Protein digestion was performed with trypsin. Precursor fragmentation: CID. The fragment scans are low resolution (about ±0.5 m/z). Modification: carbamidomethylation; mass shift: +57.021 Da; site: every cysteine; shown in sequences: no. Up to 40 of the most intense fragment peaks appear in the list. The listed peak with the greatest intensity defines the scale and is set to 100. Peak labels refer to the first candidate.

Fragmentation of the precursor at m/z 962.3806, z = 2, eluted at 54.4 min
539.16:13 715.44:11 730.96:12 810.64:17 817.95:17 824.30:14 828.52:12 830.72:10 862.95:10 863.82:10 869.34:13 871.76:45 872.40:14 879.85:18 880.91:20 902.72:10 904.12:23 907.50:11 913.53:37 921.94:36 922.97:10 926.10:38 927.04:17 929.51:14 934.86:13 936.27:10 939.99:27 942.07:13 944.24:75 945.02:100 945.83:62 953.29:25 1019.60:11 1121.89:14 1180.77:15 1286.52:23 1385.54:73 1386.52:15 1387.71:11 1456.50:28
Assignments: b11 1385.54 | b15^2+ or y15-H2O^2+ 871.76 | b12 1456.50 | parent-H2O^2+ 953.29 | b10 1286.52 | y15^2+ 880.91 | b11 13C 1386.52 | y14^2+ 824.30 | y5 539.16
Plausible peptides:
1. YLYM(ox)CDDHTAVAGNDY 90%
Modifications: oxidation on M4; Precursor error: +0.8 ppm; Matched intensity: 27%; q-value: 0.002; Neutral mass: 1922.747 Da